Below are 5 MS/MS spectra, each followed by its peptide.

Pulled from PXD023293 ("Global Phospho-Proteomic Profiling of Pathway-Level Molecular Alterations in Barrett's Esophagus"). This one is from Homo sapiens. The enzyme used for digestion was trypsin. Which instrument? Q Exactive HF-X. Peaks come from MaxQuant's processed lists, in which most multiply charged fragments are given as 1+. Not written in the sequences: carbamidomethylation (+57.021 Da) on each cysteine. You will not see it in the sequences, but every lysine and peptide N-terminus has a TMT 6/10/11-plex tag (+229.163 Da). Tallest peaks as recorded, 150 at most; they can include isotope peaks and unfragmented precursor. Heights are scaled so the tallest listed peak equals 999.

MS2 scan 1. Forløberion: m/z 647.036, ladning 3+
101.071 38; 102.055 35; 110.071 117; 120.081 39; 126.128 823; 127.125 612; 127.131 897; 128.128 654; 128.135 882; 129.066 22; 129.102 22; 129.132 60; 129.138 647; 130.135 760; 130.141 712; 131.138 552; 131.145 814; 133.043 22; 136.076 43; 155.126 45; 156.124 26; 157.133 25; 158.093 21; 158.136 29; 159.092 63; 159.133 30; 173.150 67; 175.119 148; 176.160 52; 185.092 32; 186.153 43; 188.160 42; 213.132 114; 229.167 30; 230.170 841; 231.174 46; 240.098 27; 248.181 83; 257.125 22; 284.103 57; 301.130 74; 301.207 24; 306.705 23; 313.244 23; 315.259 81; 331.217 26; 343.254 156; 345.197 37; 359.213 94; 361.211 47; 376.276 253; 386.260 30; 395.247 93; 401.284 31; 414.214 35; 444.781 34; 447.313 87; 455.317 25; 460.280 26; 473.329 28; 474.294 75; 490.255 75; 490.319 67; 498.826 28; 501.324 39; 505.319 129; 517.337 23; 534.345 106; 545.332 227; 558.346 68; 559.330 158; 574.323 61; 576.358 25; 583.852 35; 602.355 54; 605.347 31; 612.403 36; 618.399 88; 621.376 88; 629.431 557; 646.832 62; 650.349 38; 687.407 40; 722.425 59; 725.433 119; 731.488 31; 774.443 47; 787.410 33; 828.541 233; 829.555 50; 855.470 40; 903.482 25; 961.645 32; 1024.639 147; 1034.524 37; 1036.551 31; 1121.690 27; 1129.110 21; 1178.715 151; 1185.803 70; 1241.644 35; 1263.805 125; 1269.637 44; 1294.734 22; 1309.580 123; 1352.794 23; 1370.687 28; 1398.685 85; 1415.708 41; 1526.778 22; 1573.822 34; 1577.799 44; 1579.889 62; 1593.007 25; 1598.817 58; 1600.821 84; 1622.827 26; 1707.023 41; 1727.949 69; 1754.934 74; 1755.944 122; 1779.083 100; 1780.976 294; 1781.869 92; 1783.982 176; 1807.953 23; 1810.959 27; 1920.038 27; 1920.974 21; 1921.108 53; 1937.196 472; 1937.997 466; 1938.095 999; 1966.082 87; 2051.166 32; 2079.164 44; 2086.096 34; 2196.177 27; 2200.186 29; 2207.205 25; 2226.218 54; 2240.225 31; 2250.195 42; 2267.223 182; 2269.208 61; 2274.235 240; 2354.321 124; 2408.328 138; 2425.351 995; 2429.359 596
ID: EMPSVFGKDNK
Chance of being right: 90%
Explained intensity: 44%; Cleavages seen: 7 of 10; From protein: EH domain-containing protein 3 (EHD3, Q9NZN3); Observed mass: 1938.086 Da; Order not fixed by the main ion series: S4-V5, F6-K8
Fragment matches:
| m/z | ion |
|---|---|
| 376.28 | y1 +K |
| 490.32 | y2 +N |
| 605.35 | y3 +D |
| 583.85 | y6^2 +FGK |
| 1352.79 | y8 +SV |
| 725.43 | y9^2 +P |
| 359.21 | b1 +E |
| 490.26 | b2 +M |
| 331.22 | a1 |
| 102.06 | imm. E |
| 120.08 | imm. F |
| 230.17 | tag ion |
| 126.13 | reporter |
| 127.13 | reporter |
| 127.13 | reporter |
| 128.13 | reporter |
| 128.14 | reporter |
| 129.13 | reporter |
| 129.14 | reporter |
| 130.14 | reporter |
| 130.14 | reporter |
| 131.14 | reporter |
| 131.15 | reporter |
| 231.17 | tag ion 13C |

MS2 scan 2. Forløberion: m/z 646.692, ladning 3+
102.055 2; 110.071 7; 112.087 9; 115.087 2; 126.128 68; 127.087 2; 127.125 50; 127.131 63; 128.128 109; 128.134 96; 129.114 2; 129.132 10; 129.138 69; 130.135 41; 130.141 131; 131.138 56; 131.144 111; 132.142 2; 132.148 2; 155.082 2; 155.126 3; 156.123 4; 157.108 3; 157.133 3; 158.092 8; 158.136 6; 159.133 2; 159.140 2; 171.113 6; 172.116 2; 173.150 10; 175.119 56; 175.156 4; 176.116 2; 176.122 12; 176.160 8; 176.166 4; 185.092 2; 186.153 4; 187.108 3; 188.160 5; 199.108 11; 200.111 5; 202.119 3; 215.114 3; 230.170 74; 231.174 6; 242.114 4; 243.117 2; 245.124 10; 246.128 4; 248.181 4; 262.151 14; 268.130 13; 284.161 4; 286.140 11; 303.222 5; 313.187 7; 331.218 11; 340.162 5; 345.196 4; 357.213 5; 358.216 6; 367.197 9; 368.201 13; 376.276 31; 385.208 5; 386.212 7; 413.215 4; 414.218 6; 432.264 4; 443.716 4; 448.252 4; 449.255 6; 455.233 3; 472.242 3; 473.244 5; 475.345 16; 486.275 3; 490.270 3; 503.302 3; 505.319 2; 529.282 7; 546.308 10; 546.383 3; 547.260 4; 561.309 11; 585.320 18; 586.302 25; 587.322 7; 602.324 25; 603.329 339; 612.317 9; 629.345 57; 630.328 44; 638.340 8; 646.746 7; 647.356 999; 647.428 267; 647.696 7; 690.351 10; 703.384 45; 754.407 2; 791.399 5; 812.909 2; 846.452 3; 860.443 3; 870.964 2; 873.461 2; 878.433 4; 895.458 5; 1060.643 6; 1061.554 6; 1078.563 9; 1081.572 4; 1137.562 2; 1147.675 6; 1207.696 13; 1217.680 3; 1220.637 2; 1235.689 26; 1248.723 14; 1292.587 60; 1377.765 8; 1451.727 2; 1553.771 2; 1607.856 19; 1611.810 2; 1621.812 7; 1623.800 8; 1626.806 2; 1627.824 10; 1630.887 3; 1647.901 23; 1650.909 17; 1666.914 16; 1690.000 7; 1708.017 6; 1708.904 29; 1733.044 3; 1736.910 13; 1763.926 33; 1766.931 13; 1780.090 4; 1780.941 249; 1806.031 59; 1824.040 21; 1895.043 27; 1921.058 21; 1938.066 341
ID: TTEETSKPKDD
Chance of being right: 90%
Explained intensity: 33%; Cleavages seen: 8 of 10; From protein: Calpastatin (CAST, P20810); Observed mass: 1937.054 Da; Order not fixed by the main ion series: P8-K9
Fragment matches:
| m/z | ion |
|---|---|
| 703.38 | y4 |
| 1060.64 | y5 +K |
| 1147.68 | y6 +S |
| 1248.72 | y7 +T |
| 1377.77 | y8 +E |
| 1607.86 | y10 +TE |
| 331.22 | b1 +T |
| 432.26 | b2 +T |
| 561.31 | b3 +E |
| 690.35 | b4 +E |
| 791.40 | b5 +T |
| 878.43 | b6 +S |
| 1235.69 | b7 +K |
| 1690.00 | b9 +PK |
| 1217.68 | b7-H2O |
| 303.22 | a1 |
| 1207.70 | a7 |
| 1938.07 | p |
| 102.06 | imm. E |
| 230.17 | tag ion |
| 126.13 | reporter |
| 127.13 | reporter |
| 127.13 | reporter |
| 128.13 | reporter |
| 128.13 | reporter |
| 129.13 | reporter |
| 129.14 | reporter |
| 130.14 | reporter |
| 130.14 | reporter |
| 131.14 | reporter |
| 131.14 | reporter |
| 132.14 | reporter 13C |
| 132.15 | reporter 13C |
| 231.17 | tag ion 13C |

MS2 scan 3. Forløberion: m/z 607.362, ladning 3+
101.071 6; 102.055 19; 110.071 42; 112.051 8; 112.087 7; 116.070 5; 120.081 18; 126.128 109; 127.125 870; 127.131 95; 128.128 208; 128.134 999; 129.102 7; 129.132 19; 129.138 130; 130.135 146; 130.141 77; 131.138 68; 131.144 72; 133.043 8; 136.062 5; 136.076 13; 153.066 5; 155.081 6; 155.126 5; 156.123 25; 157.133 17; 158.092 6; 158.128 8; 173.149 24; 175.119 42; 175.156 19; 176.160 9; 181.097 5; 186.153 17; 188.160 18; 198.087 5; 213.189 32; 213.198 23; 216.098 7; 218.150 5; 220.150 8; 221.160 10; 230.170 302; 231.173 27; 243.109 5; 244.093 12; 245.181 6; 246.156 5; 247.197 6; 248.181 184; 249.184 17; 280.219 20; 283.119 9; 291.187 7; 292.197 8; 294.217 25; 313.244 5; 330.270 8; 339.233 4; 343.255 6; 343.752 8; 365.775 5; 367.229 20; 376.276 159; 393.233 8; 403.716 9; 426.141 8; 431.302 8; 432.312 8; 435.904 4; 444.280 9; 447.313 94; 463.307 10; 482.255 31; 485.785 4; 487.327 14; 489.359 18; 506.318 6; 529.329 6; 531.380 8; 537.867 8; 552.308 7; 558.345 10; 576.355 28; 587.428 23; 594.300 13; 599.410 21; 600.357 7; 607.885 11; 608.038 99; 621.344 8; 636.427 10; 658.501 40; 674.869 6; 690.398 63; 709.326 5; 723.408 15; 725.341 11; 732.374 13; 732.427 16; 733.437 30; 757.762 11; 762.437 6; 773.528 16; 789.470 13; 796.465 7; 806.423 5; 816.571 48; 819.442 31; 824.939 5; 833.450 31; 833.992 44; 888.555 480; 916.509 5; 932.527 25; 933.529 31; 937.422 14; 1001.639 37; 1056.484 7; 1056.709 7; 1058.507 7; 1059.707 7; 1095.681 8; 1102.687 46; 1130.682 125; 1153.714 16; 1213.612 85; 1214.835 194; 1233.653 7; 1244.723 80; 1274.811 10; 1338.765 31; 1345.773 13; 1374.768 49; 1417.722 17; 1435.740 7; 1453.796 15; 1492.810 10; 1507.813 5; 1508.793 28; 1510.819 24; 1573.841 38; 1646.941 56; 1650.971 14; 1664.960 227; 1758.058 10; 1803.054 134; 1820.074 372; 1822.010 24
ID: KVSDLENEAK
Chance of being right: 99%
Explained intensity: 66%; Cleavages seen: 9 of 9; From protein: Laminin subunit gamma-1 (LAMC1, P11047); Observed mass: 1819.064 Da; Order not fixed by the main ion series: none
Fragment matches:
| m/z | ion |
|---|---|
| 376.28 | y1 +K |
| 447.31 | y2 +A |
| 576.36 | y3 +E |
| 690.40 | y4 +N |
| 819.44 | y5 +E |
| 932.53 | y6 +L |
| 1233.65 | y9 +VSD |
| 587.43 | b1 +K |
| 294.22 | b1^2 |
| 343.75 | b2^2 +V |
| 773.53 | b3 +S |
| 888.56 | b4 +D |
| 1001.64 | b5 +L |
| 1130.68 | b6 +E |
| 1244.72 | b7 +N |
| 558.35 | y3-H2O |
| 658.50 | a2 |
| 1102.69 | a6 |
| 1820.07 | p |
| 102.06 | imm. E |
| 230.17 | tag ion |
| 126.13 | reporter |
| 127.13 | reporter |
| 127.13 | reporter |
| 128.13 | reporter |
| 128.13 | reporter |
| 129.13 | reporter |
| 129.14 | reporter |
| 130.14 | reporter |
| 130.14 | reporter |
| 131.14 | reporter |
| 131.14 | reporter |
| 231.17 | tag ion 13C |

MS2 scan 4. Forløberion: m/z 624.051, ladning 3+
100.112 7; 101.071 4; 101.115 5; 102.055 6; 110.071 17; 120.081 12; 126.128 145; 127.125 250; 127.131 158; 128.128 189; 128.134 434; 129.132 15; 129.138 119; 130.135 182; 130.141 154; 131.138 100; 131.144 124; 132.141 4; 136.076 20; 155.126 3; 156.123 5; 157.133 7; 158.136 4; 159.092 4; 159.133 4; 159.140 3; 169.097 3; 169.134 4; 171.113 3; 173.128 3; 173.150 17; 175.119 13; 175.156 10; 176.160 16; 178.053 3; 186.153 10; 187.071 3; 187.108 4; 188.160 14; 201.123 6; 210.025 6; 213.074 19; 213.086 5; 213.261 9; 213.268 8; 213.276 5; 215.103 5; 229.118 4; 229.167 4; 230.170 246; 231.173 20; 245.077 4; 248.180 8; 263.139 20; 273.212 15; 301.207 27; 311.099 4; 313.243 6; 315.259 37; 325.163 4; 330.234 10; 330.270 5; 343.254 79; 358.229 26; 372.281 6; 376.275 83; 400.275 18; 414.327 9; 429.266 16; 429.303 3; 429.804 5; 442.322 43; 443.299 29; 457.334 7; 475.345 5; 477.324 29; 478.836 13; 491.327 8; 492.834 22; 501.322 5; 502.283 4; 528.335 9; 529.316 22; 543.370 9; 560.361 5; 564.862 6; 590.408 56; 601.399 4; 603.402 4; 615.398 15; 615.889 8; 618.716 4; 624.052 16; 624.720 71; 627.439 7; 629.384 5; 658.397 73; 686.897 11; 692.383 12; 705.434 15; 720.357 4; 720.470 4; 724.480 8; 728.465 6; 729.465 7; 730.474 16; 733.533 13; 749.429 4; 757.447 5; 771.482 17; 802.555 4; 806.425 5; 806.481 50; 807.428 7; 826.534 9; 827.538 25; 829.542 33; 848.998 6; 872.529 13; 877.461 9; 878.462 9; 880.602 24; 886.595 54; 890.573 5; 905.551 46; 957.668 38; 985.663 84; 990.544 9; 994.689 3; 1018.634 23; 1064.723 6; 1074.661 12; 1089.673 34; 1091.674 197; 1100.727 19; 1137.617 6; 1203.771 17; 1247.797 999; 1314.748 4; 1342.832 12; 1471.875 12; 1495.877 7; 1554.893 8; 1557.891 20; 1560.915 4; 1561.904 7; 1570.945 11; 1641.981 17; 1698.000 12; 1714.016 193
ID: AVEYNALFKK
Chance of being right: 90%
Explained intensity: 45%; Cleavages seen: 9 of 9; From protein: AP-1 complex subunit gamma-1 (AP1G1, O43747); Observed mass: 1869.131 Da; Order not fixed by the main ion series: none
Fragment matches:
| m/z | ion |
|---|---|
| 376.28 | y1 +K |
| 733.53 | y2 +K |
| 880.60 | y3 +F |
| 1064.72 | y5 +AL |
| 301.21 | b1 +A |
| 400.28 | b2 +V |
| 529.32 | b3 +E |
| 692.38 | b4 +Y |
| 806.43 | b5 +N |
| 877.46 | b6 +A |
| 990.54 | b7 +L |
| 1137.62 | b8 +F |
| 273.21 | a1 |
| 372.28 | a2 |
| 501.32 | a3 |
| 624.05 | p^3 |
| 102.06 | imm. E |
| 120.08 | imm. F |
| 136.08 | imm. Y |
| 230.17 | tag ion |
| 126.13 | reporter |
| 127.13 | reporter |
| 127.13 | reporter |
| 128.13 | reporter |
| 128.13 | reporter |
| 129.13 | reporter |
| 129.14 | reporter |
| 130.14 | reporter |
| 130.14 | reporter |
| 131.14 | reporter |
| 131.14 | reporter |
| 132.14 | reporter 13C |
| 231.17 | tag ion 13C |
| 878.46 | b6 13C |

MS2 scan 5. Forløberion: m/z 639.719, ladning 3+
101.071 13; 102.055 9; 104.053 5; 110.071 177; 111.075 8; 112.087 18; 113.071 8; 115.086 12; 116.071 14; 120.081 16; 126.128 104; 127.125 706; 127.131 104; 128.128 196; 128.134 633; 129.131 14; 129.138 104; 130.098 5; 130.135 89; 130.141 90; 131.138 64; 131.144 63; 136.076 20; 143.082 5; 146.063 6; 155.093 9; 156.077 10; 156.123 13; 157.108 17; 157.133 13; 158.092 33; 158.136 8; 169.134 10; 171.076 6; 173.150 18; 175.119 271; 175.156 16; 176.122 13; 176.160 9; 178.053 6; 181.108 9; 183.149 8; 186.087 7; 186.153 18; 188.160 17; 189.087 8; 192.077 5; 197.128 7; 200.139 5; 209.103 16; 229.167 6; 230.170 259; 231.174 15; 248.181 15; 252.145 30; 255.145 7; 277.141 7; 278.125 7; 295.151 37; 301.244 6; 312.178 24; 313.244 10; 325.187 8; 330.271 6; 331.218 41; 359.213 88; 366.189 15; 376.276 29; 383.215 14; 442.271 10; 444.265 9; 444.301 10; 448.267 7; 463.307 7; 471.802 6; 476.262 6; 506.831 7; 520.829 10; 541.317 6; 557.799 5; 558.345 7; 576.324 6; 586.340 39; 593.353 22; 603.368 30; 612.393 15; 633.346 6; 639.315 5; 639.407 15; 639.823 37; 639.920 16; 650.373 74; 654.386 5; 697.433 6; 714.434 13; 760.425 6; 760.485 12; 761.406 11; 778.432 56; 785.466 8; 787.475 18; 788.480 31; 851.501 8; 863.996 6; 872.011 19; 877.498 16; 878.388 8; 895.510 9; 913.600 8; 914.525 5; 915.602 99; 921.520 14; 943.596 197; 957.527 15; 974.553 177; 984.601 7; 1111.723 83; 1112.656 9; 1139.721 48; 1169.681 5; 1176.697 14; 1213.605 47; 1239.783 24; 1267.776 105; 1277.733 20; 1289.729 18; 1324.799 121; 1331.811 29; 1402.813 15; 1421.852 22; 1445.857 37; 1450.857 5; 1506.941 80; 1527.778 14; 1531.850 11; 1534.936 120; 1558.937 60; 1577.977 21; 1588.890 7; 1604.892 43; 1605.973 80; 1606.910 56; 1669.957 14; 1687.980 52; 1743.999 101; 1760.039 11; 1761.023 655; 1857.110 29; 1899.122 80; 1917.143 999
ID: ELNKPVQGPLAHR
Chance of being right: 99%
Explained intensity: 75%; Cleavages seen: 12 of 12; From protein: von Willebrand factor A domain-containing protein 5A (VWA5A, O00534); Observed mass: 1916.135 Da; Order not fixed by the main ion series: none
Fragment matches:
| m/z | ion |
|---|---|
| 175.12 | y1 +R |
| 312.18 | y2 +H |
| 383.22 | y3 +A |
| 593.35 | y5 +PL |
| 650.37 | y6 +G |
| 778.43 | y7 +Q |
| 877.50 | y8 +V |
| 974.55 | y9 +P |
| 1331.81 | y10 +K |
| 1445.86 | y11 +N |
| 1558.94 | y12 +L |
| 359.21 | b1 +E |
| 586.34 | b3 +LN |
| 943.60 | b4 +K |
| 520.83 | b5^2 +P |
| 1139.72 | b6 +V |
| 1267.78 | b7 +Q |
| 1324.80 | b8 +G |
| 1421.85 | b9 +P |
| 1534.94 | b10 +L |
| 1605.97 | b11 +A |
| 872.01 | b12^2 +H |
| 157.11 | y1-H2O |
| 158.09 | y1-NH3 |
| 295.15 | y2-NH3 |
| 366.19 | y3-NH3 |
| 576.32 | y5-NH3 |
| 633.35 | y6-NH3 |
| 761.41 | y7-NH3 |
| 957.53 | y9-NH3 |
| 654.39 | b8-NH3^2 |
| 331.22 | a1 |
| 444.30 | a2 |
| 558.35 | a3 |
| 915.60 | a4 |
| 1111.72 | a6 |
| 1239.78 | a7 |
| 1506.94 | a10 |
| 1577.98 | a11 |
| 1917.14 | p |
| 325.19 | internal-PVQ |
| 101.07 | imm. Q |
| 102.06 | imm. E |
| 110.07 | imm. H |
| 112.09 | imm. R-NH3 |
| 230.17 | tag ion |
| 126.13 | reporter |
| 127.13 | reporter |
| 127.13 | reporter |
| 128.13 | reporter |
| 128.13 | reporter |
| 129.13 | reporter |
| 129.14 | reporter |
| 130.14 | reporter |
| 130.14 | reporter |
| 131.14 | reporter |
| 131.14 | reporter |
| 111.08 | imm. H 13C |
| 176.12 | y1 13C |
| 231.17 | tag ion 13C |